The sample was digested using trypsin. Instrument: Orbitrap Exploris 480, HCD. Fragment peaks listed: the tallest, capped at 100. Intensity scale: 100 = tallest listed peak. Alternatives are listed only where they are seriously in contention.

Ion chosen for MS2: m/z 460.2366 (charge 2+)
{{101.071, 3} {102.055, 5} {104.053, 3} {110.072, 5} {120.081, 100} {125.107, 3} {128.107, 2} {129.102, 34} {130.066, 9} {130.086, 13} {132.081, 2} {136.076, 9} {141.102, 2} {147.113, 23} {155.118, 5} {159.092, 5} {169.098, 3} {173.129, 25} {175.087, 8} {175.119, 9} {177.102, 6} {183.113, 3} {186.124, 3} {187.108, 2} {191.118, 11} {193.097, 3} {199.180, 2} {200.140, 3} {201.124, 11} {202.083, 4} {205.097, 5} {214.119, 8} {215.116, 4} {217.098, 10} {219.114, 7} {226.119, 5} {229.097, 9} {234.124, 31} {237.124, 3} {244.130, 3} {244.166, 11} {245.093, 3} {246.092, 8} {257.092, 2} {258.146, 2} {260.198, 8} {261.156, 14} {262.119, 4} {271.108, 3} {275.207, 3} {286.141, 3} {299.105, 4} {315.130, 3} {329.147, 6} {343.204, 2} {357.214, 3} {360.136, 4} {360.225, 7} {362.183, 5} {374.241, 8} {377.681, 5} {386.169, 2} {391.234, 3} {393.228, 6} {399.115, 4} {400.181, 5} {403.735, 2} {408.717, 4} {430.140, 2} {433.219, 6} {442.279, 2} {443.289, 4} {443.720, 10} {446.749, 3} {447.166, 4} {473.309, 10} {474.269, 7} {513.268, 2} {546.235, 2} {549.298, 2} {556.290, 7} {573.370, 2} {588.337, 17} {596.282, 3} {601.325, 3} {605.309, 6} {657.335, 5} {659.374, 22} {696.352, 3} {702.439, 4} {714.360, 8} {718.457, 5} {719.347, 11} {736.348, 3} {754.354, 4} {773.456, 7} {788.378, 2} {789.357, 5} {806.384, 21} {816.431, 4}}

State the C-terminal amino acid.
Lysine, i.e. K.

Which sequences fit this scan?
LSNMNVNK
Chance of being right: 0.99

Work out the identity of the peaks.
147.11 y1
261.16 y2
360.23 y3
474.27 y4
605.31 y5
719.35 y6
806.38 y7
201.12 b2
129.10 y1-H2O
130.09 y1-NH3
244.13 y2-NH3
788.38 y7-H2O
789.36 y7-NH3
183.11 b2-H2O
173.13 a2
360.14 internal NMN
447.17 internal SNMN
104.05 immonium M

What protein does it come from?
Antichymotrypsin-2 (P80034), residues 286 to 293; it is shared, with other genes numbering 5.

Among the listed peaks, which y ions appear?
y1, y2, y3, y4, y5, y6 and y7.

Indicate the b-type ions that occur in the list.
b2.

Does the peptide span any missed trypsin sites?
Zero missed sites.